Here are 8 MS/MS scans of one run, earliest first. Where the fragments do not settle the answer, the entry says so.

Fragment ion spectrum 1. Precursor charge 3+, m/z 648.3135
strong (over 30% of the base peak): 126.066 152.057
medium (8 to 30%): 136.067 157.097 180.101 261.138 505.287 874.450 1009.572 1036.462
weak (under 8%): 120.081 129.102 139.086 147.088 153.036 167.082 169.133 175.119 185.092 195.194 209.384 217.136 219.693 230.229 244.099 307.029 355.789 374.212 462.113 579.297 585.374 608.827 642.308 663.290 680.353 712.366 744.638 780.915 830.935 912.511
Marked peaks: 175.12 y1 | 585.37 y5 | 912.51 y8 | 1009.57 y9 | 505.29 y9++ | 185.09 b2 | 680.35 y13-H3PO4++ | 830.94 y16-H3PO4++ | 874.45 y17-H3PO4++ | 167.08 b2-H2O | 157.10 a2 | 642.31 prec-H2O+++
Proposed sequence: PSTTVGSHS(ph)PPETPVLTR - 55%; else PSTTVGS(ph)HSPPETPVLTR - 30%
Localization is not certain.
Taxon: Homo sapiens

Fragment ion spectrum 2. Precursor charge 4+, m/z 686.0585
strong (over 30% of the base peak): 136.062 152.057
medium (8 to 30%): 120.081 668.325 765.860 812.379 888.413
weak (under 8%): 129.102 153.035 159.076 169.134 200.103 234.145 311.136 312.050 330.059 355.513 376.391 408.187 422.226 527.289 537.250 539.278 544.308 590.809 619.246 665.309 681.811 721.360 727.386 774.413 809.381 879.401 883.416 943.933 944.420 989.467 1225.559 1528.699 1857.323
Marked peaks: 234.15 y2 | 422.23 y4 | 537.25 y5 | 665.31 y6 | 812.38 y7 | 883.42 y8 | 1225.56 y11 | 681.81 y12++ | 765.86 y14++ | 809.38 y15++ | 888.41 y17++ | 159.08 b2 | 129.10 y1-H2O | 879.40 y17-H2O++ | 943.93 y18-NH3++ | 539.28 b6-H3PO4 | 619.25 b6-H2O | 668.33 b7-H3PO4 | 989.47 b20-H3PO4++ | 120.08 F immonium
Proposed sequence: SAS(ph)PTIEAQGTSPAHDNIAFQDSTSK at M+1 - 90%; else SASPT(ph)IEAQGTSPAHDNIAFQDSTSK at M+1 - 5%
Localization is not certain.
Matched intensity: 40%
Taxon: Homo sapiens
Residues whose order the peaks leave open: S1-A2, S3-Q9, G10-T11, P13-A14, D16-I18, S23-T24, S25-K26

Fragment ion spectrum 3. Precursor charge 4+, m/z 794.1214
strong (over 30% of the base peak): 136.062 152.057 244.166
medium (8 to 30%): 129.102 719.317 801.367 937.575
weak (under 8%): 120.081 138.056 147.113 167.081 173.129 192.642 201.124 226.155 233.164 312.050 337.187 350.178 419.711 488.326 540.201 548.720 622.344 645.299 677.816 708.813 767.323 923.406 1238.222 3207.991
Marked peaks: 147.11 y1 | 244.17 y2 | 201.12 b2 | 937.58 b9 | 129.10 y1-H2O | 226.16 y2-H2O | 173.13 a2
Proposed sequence: SILKPSTPIPPQEGEEVGES(ph)SEEQDNAPK at M+1 - 30%; else SILKPSTPIPPQEGEEVGESS(ph)EEQDNAPK at M+1 - 25%
Localization is not certain.

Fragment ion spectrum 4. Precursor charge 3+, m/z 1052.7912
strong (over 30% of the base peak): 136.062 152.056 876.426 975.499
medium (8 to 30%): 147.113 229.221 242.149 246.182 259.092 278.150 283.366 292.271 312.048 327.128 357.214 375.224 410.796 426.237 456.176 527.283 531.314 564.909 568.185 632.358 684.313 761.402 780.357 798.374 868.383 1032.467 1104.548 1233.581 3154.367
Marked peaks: 147.11 y1 | 246.18 y2 | 375.22 y3 | 531.31 y5 | 632.36 y6 | 761.40 y7 | 876.43 y8 | 975.50 y9 | 1104.55 y10 | 1233.58 y11 | 1032.47 y18++ | 242.15 b2 | 357.21 y3-H2O | 259.09 int(EE) | 426.24 int(PTVQ)
Proposed sequence: IQENTQT(ph)PTVQEESEEEEVDETGVEVK - 50%; else IQENTQTPTVQEES(ph)EEEEVDETGVEVK - 15%; else IQENT(ph)QTPTVQEESEEEEVDETGVEVK - 15%; else IQENTQTPT(ph)VQEESEEEEVDETGVEVK - 10%
Localization is not certain.

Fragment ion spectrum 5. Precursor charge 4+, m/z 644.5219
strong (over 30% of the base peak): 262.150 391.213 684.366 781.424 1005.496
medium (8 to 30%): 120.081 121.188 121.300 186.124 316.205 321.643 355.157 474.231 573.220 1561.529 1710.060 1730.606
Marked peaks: no ion series assigned
Proposed sequence: no peptide assigned

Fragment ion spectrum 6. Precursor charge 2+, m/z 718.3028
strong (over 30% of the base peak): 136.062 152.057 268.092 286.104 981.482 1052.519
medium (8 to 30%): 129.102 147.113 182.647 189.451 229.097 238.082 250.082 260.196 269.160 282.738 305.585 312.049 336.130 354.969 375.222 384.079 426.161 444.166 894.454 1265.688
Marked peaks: 147.11 y1 | 260.20 y2 | 375.22 y3 | 894.45 y8 | 981.48 y9 | 1052.52 y10 | 384.08 b3 | 129.10 y1-H2O | 286.10 b3-H3PO4 | 444.17 b5-H3PO4
Proposed sequence: S(ph)SEASSGDFLDLK - 60%; else SS(ph)EASSGDFLDLK - 40%
Localization is not certain.
Taxon: Homo sapiens

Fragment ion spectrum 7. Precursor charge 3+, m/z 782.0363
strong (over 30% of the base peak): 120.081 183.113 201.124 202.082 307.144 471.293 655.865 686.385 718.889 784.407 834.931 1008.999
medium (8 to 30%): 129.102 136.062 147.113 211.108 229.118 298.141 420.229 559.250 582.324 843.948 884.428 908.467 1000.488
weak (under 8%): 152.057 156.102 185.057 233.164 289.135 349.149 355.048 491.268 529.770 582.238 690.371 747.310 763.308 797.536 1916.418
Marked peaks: 147.11 y1 | 307.14 y2 | 420.23 y3 | 491.27 y4 | 655.87 y12++ | 229.12 b2 | 129.10 y1-H2O | 289.14 y2-H2O | 690.37 y13-H3PO4++ | 718.89 y14-H3PO4++ | 784.41 y15-H3PO4++ | 834.93 y16-H3PO4++ | 908.47 y17-H3PO4++ | 1009.00 y19-H3PO4++ | 211.11 b2-H2O | 298.14 b3-H2O | 559.25 b5-H2O | 201.12 a2 | 202.08 int(SN) | 349.15 int(SNF) | 120.08 F immonium
Proposed sequence: EVSNFTMGS(ph)PLRGPGLEALC(cam)K at M+1 - 99%
Matched intensity: 73%
Taxon: Homo sapiens
Residues whose order the peaks leave open: E1-V2, S3-S9, P10-E17

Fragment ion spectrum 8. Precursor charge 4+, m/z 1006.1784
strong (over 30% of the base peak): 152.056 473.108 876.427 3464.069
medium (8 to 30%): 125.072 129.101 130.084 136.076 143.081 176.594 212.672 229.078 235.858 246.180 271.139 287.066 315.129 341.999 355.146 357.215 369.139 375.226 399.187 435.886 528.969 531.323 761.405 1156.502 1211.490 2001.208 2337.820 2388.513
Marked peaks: 246.18 y2 | 375.23 y3 | 531.32 y5 | 761.41 y7 | 876.43 y8 | 129.10 y1-H2O | 130.08 y1-NH3 | 357.22 y3-H2O | 315.13 int(QGE)
Proposed sequence: VQGEAVS(ph)NIQENTQT(ph)PTVQEESEEEEVDETGVEVK at M+1 - 10%; else VQGEAVSNIQENTQT(ph)PTVQEES(ph)EEEEVDETGVEVK at M+1 - 10%; else VQGEAVSNIQENTQTPT(ph)VQEES(ph)EEEEVDETGVEVK at M+1 - 5%; else VQGEAVS(ph)NIQENTQTPTVQEES(ph)EEEEVDETGVEVK at M+1 - 5%
Localization is not certain.

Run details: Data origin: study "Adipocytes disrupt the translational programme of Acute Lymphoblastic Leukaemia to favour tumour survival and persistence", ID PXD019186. The sample originates from Homo sapiens. The study asks how bone marrow adipocytes change the signalling of acute lymphoblastic leukaemia cells. Nalm-6 cells were co-cultured with 3T3-L1 adipocytes or pre-adipocytes for 24 or 72 h, then profiled by label-free phosphoproteomics. There were two biological replicates per condition, each injected twice. Experimental condition: strain: Nalm-6; material: leukaemia cells isolated from co-culture; health: acute lymphoblastic leukaemia; medium: RPMI 1640 with 10% FBS; extract: phosphopeptides (TiO2 enrichment). Enzymatic digestion was performed using trypsin. What were the spectra measured on? Q Exactive.